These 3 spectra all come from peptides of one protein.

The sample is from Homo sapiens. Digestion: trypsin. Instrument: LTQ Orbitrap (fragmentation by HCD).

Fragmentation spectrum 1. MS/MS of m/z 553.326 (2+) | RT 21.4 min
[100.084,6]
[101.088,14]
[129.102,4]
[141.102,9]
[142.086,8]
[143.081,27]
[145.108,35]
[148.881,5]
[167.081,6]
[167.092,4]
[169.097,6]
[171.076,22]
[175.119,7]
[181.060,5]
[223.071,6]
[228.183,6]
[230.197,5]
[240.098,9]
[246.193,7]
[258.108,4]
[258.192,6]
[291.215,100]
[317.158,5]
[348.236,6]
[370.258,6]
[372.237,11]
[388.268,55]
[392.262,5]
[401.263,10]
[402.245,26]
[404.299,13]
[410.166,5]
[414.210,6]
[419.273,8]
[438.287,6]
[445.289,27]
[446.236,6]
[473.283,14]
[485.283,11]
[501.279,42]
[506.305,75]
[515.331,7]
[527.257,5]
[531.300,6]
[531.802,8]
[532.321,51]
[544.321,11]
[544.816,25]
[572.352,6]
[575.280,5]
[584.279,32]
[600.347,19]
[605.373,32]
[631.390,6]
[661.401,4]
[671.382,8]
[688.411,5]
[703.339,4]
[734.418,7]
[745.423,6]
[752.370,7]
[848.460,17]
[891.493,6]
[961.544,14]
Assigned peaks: y1 291.215; y2 419.273; y3 506.305; y4 605.373; y5 734.418; y6 848.460; b1 258.192; b2 372.237; b3 501.279; b4 600.347; y2-18 401.263; y2-17 402.245; a1 230.197; a3 473.283; a4 572.352; p-18^2 544.321; p-17^2 544.816; intact tag 145.108
Candidates:
  [+144.1021]-LNEVSQK[+144.1021]: 0.99

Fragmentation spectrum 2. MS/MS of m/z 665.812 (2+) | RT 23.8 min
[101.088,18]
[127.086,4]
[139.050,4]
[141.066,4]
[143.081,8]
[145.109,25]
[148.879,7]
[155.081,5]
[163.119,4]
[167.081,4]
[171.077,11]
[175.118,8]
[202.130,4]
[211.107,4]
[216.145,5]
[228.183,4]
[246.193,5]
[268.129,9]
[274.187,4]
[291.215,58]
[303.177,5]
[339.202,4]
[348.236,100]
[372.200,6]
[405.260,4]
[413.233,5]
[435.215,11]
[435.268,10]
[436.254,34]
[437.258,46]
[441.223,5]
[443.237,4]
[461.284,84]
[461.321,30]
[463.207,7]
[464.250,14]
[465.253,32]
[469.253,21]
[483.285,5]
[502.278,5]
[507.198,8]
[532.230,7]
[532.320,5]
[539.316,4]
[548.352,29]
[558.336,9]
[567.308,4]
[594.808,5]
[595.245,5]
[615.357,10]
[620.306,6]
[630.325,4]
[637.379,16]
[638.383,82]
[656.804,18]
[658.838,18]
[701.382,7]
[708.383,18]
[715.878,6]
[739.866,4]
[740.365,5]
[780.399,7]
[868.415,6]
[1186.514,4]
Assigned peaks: y1 291.215; y2 348.236; y3 461.321; y4 548.352; y5 708.383; y6 868.415; b1 216.145; b2 303.177; b3 463.207; y1-17 274.187; a3 435.215; p-18^2 656.804; intact tag 145.109
Candidates:
  [+144.1021]-ASC[+57.0215]C[+57.0215]C[+57.0215]SLGK[+144.1021]: 0.99

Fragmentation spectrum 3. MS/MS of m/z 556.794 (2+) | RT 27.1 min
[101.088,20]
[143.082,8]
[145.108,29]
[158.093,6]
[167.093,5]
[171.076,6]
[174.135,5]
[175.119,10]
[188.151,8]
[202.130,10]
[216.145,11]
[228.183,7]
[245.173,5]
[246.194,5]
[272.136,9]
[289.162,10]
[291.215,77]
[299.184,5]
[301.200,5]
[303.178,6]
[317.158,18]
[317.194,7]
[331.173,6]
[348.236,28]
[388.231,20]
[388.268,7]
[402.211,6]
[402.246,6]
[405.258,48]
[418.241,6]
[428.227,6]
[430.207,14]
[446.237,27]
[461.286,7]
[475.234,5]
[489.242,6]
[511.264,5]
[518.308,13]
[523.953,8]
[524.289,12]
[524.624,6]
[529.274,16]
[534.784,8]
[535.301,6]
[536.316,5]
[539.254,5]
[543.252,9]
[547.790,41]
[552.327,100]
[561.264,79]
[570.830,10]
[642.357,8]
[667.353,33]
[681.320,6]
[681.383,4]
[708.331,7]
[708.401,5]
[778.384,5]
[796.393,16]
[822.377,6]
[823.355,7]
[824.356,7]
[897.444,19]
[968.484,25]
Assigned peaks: y1 291.215; y2 405.258; y3 552.327; y4 667.353; y5 796.393; y6 897.444; b1 216.145; b2 317.194; b3 446.237; b4 561.264; b5 708.331; b6 822.377; y2-17 388.231; y3-17 535.301; y5-18 778.384; b2-18 299.184; b3-18 428.227; b4-18 543.252; a1 188.151; a3 418.241; p-18^2 547.790; intact tag 145.108
Candidates:
  [+144.1021]-ATEDFNK[+144.1021]: 0.99

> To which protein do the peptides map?
Fibrillin-1 (FBN1, P35555).